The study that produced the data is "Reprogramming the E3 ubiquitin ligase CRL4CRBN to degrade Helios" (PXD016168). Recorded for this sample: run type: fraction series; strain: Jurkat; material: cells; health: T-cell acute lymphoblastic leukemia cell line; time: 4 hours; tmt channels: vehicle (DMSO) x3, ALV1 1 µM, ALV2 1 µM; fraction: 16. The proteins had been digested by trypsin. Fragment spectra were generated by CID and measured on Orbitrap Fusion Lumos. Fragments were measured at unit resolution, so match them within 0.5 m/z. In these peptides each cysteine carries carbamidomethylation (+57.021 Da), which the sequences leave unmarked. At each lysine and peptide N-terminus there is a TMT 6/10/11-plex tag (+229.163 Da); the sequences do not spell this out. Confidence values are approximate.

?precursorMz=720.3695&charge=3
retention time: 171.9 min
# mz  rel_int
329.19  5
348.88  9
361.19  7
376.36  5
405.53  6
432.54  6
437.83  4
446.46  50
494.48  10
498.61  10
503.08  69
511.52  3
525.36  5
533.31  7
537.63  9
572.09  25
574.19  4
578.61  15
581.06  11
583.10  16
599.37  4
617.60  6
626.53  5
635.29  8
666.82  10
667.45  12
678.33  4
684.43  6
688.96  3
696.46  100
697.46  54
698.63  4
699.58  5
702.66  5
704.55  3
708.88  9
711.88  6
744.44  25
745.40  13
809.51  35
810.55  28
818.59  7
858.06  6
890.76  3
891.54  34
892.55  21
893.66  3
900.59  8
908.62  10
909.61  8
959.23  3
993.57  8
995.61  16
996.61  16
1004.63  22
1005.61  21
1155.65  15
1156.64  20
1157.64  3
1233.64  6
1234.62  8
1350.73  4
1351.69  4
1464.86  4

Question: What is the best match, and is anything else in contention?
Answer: TDSPNFLCSVLPTHWR
Assignment confidence: very high, 99%

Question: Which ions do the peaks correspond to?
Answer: 696.46 is y_5; 503.08 is b_7++; 697.46 is y_5 iso1; 446.46 is b_2 or b_6++; 809.51 is y_6; 891.54 is b_6; 572.09 is y_14+++; 744.44 is b_5; 1004.63 is b_7; 892.55 is b_6 iso1; 583.10 is b_8++; 995.61 is y_8; 578.61 is y_9++; 1155.65 is y_9; 745.40 is b_5 iso1; 908.62 is y_7; 498.61 is y_8++; 348.88 is y_5++; 1234.62 is b_9-NH3; 361.19 is y_2; 533.31 is b_3; 405.53 is y_6++; 1233.64 is b_9-H2O; 699.58 is y_11-H2O++; 599.37 is y_4; 1350.73 is b_10

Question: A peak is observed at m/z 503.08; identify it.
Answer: At m/z 503.08: b_7++, corresponding to the first 7 residues (TDSPNFL), charge 2+.